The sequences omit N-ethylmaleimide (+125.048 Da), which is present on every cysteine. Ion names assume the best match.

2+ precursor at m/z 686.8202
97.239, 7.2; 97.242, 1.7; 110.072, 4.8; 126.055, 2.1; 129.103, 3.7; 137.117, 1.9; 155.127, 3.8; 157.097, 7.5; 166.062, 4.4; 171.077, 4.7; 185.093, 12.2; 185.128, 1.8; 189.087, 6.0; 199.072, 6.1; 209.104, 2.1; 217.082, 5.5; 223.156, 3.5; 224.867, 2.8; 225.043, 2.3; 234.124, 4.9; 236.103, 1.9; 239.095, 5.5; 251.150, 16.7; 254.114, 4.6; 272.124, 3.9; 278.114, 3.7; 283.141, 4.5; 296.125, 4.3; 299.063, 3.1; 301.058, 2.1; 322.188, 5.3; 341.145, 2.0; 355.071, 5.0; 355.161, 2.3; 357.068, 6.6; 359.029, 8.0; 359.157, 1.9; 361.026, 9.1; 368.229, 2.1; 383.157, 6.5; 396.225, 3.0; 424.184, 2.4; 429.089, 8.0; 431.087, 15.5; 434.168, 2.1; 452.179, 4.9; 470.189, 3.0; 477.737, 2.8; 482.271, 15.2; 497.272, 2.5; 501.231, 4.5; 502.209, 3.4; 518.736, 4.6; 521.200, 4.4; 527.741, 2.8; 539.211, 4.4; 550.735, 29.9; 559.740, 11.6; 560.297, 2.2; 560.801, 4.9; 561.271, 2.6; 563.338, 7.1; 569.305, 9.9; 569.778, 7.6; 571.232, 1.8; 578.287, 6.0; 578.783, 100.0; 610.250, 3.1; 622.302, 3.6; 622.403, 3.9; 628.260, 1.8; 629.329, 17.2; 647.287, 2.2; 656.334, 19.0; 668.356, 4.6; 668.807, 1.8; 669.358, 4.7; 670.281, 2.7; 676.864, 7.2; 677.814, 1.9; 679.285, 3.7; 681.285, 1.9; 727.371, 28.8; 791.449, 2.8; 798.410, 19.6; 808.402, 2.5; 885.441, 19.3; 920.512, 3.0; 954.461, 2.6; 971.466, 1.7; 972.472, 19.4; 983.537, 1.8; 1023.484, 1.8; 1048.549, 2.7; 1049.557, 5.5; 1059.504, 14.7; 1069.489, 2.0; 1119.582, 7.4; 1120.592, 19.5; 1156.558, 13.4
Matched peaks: 137.117 y1-H2O, 155.127 y1, 157.097 int(SP-CO), 185.093 int(SP), 189.087 a2, 199.072 b2-H2O, 217.082 b2, 254.114 int(SPS-H2O), 272.124 int(SPS), 296.125 b3-H2O, 359.157 int(SPSS), 383.157 b4-H2O, 470.189 b5-H2O, 477.737 y10-H2O++, 482.271 y4, 501.231 int(PSSSAA), 569.305 y5, 569.778 y12-H2O++, 578.783 y12++, 622.302 y13++, 628.260 b7-H2O, 656.334 y6, 677.814 precursor-H2O++, 727.371 y7, 798.410 y8, 885.441 y9, 954.461 y10-H2O, 972.472 y10, 1059.504 y11, 1156.558 y12
ID: ESPSSSAASSPTEK[+8.0142] 0.99
Monoisotopic mass: 1371.6245 Da | Error: +1.0 ppm | Matched intensity: 50% | Protein's organism: Drosophila melanogaster | Order not fixed by the main ion series: P11-E13

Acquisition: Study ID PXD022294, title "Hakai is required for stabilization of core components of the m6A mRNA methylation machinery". Sampled organism(s): Drosophila melanogaster. Conditions of this sample: strain: S2R+; material: cells; silac mix: Hakai knockdown (heavy) vs lacZ control knockdown (light), forward. The peptides result from digestion with trypsin. Instrument and fragmentation method: Q Exactive Plus, HCD.